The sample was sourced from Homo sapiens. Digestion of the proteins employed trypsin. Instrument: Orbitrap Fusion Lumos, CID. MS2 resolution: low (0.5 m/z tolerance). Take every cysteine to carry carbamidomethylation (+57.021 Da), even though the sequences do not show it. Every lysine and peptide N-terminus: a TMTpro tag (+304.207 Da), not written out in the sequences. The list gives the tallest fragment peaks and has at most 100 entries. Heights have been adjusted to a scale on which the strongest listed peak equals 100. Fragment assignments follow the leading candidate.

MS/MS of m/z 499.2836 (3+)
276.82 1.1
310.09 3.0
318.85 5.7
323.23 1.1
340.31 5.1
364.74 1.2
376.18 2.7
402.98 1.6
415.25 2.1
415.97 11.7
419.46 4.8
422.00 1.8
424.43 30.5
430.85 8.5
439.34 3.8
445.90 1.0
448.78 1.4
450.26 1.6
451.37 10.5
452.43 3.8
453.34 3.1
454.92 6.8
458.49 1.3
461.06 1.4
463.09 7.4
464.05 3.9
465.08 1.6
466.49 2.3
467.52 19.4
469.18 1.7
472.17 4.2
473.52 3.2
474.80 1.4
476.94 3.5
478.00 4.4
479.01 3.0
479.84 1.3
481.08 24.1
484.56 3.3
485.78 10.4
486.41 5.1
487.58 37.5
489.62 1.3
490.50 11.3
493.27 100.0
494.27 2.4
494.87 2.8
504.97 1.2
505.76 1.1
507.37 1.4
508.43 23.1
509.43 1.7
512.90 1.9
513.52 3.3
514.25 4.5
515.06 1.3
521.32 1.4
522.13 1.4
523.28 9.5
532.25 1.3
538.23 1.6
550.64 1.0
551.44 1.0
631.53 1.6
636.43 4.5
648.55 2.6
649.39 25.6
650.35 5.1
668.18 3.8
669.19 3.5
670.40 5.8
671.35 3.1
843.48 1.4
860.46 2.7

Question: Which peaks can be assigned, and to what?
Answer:
451.37,y1
508.43,y2
636.43,y3
424.43,y5^2+
649.39,b4
860.46,b6
430.85,b6^2+
523.28,b8^2+
490.50,y2-H2O
485.78,b7-H2O^2+
493.27,prec-H2O^3+
452.43,y1 iso1
509.43,y2 iso1
650.35,b4 iso1

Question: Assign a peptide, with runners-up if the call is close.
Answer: AEGSPNQGK (very strong, 99%)

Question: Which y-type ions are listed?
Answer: y1, y2, y3 and y5.

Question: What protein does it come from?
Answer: Ribosome-binding protein 1 (RRBP1, Q9P2E9), residues 580 to 588.